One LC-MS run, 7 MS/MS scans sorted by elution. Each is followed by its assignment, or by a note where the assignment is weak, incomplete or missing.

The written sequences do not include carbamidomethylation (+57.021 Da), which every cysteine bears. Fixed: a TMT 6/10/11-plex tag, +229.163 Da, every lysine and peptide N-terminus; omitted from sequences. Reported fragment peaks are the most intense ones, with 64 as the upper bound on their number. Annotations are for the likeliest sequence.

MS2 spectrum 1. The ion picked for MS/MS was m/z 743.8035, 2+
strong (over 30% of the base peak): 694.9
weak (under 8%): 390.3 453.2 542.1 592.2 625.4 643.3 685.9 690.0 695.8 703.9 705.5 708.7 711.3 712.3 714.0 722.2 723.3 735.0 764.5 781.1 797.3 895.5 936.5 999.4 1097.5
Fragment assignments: 390.3 is y3, 592.2 is y5, 764.5 is y7, 936.5 is y9, 723.3 is b5, 895.5 is b7, 1097.5 is b9, 453.2 is b3-H3PO4, 625.4 is b5-H3PO4, 705.5 is b5-H2O, 797.3 is b7-H3PO4, 999.4 is b9-H3PO4, 694.9 is parent-H3PO4++, 735.0 is parent-H2O++
Proposed sequence: PGS(ph)GDGDSDQSR (confidence 85%)

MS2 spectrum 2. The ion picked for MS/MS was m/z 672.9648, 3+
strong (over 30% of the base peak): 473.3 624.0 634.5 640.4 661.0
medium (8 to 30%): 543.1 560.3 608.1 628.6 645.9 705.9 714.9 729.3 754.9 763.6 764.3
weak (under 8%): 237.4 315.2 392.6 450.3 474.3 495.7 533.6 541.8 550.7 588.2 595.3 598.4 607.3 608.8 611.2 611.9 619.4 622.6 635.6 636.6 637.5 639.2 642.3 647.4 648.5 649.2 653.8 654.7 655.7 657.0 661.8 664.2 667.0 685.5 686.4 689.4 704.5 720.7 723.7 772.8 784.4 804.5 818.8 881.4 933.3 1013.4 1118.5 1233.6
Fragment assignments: 473.3 is y2, 560.3 is y3, 647.4 is y4, 704.5 is y5, 714.9 is y11++, 588.2 is b4, 1013.4 is b7, 729.3 is b12++, 543.1 is y3-NH3, 550.7 is b9-H3PO4++, 608.1 is b10-H3PO4++, 723.7 is b13-H3PO4++, 763.6 is b13-H2O++, 640.4 is parent-H3PO4+++
Proposed sequence: GDDAS(ph)EEGQN(deam)GSSPK (confidence 60%)

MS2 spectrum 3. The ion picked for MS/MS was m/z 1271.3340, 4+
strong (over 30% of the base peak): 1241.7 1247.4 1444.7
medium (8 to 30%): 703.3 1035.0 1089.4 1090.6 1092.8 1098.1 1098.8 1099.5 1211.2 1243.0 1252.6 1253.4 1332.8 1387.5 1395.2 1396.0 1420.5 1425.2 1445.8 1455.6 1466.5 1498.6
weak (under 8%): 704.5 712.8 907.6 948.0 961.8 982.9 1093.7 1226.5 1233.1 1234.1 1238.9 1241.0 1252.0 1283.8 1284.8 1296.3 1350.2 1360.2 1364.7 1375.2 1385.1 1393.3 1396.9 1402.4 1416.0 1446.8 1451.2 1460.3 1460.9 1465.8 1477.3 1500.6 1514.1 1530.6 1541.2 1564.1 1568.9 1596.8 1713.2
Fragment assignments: 907.6 is y7, 1241.7 is y19++, 1444.7 is y22++, 703.3 is b4, 1089.4 is b7, 712.8 is b10++, 1098.1 is b16++, 1385.1 is b21++, 1455.6 is b33+++, 1252.0 is b19-H3PO4++, 1396.0 is y21++ or y22-H3PO4++, 1090.6 is b7 isotope
Proposed sequence: MQVDQEEPHTEEQQQQPQT(ph)PAEN(deam)KAESEEMETSQAGSK (confidence 40%); alternatively MQVDQEEPHTEEQQQQPQT(ph)PAENKAESEEMETSQAGSK selected as M+1 (confidence 25%); alternatively MQVDQEEPHTEEQQQQPQTPAENKAESEEMETSQAGS(ph)K selected as M+1 (confidence 5%)

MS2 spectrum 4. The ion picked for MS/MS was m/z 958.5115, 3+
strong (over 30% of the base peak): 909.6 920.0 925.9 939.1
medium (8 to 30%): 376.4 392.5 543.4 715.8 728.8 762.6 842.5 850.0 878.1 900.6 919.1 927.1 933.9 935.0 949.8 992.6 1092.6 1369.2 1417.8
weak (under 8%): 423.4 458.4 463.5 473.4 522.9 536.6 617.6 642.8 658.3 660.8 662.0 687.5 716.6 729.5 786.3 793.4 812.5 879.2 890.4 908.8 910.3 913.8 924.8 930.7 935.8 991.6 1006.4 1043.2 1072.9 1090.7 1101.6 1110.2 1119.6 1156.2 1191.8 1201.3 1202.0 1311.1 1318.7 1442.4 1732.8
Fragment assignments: 376.4 is y1, 762.6 is y5, 991.6 is y7, 1119.6 is y8, 1417.8 is y12, 715.8 is b2, 728.8 is b9++, 786.3 is b11++, 878.1 is b13++, 812.5 is b12-H2O++, 687.5 is a2, 925.9 is parent-H3PO4+++
Proposed sequence: QKSATSLS(ph)N(deam)GGAIQTQESGIK (confidence 30%)

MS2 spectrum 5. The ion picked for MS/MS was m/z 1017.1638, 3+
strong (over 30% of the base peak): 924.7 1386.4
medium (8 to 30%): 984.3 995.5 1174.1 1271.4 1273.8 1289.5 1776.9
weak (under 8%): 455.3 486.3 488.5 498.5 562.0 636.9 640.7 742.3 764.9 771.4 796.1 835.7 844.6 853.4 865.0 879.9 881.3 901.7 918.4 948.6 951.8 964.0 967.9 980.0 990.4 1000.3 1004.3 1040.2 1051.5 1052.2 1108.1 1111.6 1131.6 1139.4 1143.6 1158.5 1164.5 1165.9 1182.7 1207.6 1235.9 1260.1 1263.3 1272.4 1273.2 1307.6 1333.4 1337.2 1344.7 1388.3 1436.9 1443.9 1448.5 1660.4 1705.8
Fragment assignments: 835.7 is y5, 948.6 is y6, 1273.8 is y9, 881.3 is y14++, 1040.2 is y17++, 1131.6 is b8, 1289.5 is b10, 1705.8 is b14, 1776.9 is b15, 1108.1 is b19++, 1207.6 is b21++, 1386.4 is b22++, 1333.4 is y23-H3PO4++, 1337.2 is b22-H3PO4++, 984.3 is parent-H3PO4+++
Proposed sequence: GDVMS(ph)TACGTPGYVAPEVLAQKPY (confidence 60%); alternatively GDVMST(ph)ACGTPGYVAPEVLAQKPY (confidence 35%)
Localization is not certain.

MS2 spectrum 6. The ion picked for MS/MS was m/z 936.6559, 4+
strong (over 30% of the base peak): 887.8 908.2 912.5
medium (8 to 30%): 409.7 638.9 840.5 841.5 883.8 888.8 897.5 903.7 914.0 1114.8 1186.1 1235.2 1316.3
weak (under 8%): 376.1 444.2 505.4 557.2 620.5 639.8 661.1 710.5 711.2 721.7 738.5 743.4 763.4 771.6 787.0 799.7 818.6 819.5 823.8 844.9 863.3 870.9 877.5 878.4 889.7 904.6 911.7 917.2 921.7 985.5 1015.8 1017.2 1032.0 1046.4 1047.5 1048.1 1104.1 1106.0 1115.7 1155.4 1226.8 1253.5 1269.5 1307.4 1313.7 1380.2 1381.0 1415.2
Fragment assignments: 376.1 is y1, 505.4 is y2, 620.5 is y3, 818.6 is y5, 409.7 is y5++, 638.9 is y8++, 887.8 is y12++, 771.6 is b5, 1316.3 is b21++, 1380.2 is b22++, 840.5 is b6-H3PO4, 1313.7 is b9-NH3, 908.2 is b15-H3PO4++, 1104.1 is b19-H3PO4++, 903.7 is y21+++ or y22-H3PO4+++, 912.5 is parent-H3PO4++++, 841.5 is b6-H3PO4 isotope
Proposed sequence: TLEVVS(ph)PS(ph)QS(ph)VTGSAGHTPYYQS(ph)PTDEK (confidence 15%); alternatively TLEVVS(ph)PSQS(ph)VTGSAGHT(ph)PYYQS(ph)PTDEK (confidence 15%); alternatively TLEVVS(ph)PSQS(ph)VTGS(ph)AGHTPYYQS(ph)PTDEK (confidence 15%); alternatively TLEVVS(ph)PS(ph)QSVT(ph)GSAGHTPYYQS(ph)PTDEK (confidence 10%)
Localization is not certain.

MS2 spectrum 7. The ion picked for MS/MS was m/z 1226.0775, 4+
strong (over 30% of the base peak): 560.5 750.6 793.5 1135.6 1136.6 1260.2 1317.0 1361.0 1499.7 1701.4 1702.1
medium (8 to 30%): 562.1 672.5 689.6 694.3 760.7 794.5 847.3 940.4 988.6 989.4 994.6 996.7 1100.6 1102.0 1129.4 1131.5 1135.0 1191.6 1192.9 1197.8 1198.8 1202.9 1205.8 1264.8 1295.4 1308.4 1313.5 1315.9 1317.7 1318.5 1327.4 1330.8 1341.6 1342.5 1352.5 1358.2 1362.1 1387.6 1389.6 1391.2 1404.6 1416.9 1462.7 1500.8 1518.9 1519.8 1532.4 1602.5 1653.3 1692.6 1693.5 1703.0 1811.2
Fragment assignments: 560.5 is y3, 689.6 is y4, 847.3 is y6, 994.6 is y7, 1315.9 is y10, 1499.7 is y12, 750.6 is y12++, 1191.6 is y19++, 1361.0 is y22++, 694.3 is b4, 793.5 is b5, 1205.8 is b9, 672.5 is y4-NH3, 1602.5 is b27-H3PO4++, 1518.9 is b12 or y25++, 794.5 is b5 isotope
Proposed sequence: FAMDVPVSELAETDENSDPQIIS(ph)PYENVPSSSFFSAEPSK selected as M+2 (confidence 80%)

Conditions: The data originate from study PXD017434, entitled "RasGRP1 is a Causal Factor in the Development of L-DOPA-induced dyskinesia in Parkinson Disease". Biological source: Mus musculus. Striatum lysed in RIPA, acetone precipitated, reduced/alkylated, trypsin digested, TMT labelled and pooled; phosphopeptides enriched with Fe-NTA; nanoLC on PepMap C18 (240 min gradient), Orbitrap Fusion SPS-MS3. Sample details: material: striatum; treatment: L-DOPA; extract: phosphopeptide enrichment (Fe-NTA). The proteins underwent trypsin digestion. The peptide ions were fragmented by CID; the mass spectrometer was Orbitrap Fusion. Fragment m/z values are accurate only to about 0.5.